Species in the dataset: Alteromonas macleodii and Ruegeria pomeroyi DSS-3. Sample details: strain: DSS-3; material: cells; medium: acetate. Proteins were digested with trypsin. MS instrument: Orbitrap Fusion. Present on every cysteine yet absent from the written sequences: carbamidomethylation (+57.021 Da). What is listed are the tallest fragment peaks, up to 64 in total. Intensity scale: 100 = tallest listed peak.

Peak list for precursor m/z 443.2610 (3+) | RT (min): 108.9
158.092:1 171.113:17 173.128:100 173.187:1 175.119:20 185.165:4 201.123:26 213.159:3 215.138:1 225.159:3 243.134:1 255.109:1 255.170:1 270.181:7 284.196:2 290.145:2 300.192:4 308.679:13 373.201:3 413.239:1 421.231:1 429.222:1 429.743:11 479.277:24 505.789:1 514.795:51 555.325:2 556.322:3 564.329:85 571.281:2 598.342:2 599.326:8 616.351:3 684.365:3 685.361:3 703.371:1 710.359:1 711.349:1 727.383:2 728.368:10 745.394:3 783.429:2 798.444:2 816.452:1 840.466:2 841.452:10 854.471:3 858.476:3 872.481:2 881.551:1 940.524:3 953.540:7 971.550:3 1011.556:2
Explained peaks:
m/z 175.119: y1
m/z 290.145: y2
m/z 616.351: y5
m/z 308.679: y5++
m/z 745.394: y6
m/z 373.201: y6++
m/z 858.476: y7
m/z 429.743: y7++
m/z 479.277: y8++
m/z 514.795: y9++
m/z 564.329: y10++
m/z 201.123: b2
m/z 300.192: b3
m/z 158.092: y1-NH3
m/z 429.222: y3-NH3
m/z 598.342: y5-H2O
m/z 599.326: y5-NH3
m/z 727.383: y6-H2O
m/z 728.368: y6-NH3
m/z 840.466: y7-H2O
m/z 841.452: y7-NH3
m/z 421.231: y7-NH3++
m/z 940.524: y8-NH3
m/z 1011.556: y9-NH3
m/z 505.789: y9-H2O++
m/z 555.325: y10-H2O++
m/z 173.128: a2
m/z 171.113: internal VA
m/z 185.165: internal IV-CO
m/z 213.159: internal IV
m/z 215.138: internal LE-CO
m/z 243.134: internal LE
m/z 270.181: internal VAV
m/z 284.196: internal IVA
m/z 413.239: internal AVLE
Interpretation: SIVAVLEGLRDR
Estimated probability: 0.99
Modifications: none
Molecular formula: C57H102N18O18
Theoretical neutral mass: 1326.7619 Da
Mass error: -0.6 ppm
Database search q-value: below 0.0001
Source protein: Glutamate--cysteine ligase (gshA, Q5LMD8)
Protein positions: 57-68
Species: Ruegeria pomeroyi
Stretches of unproven order: S1-I2, G8-R10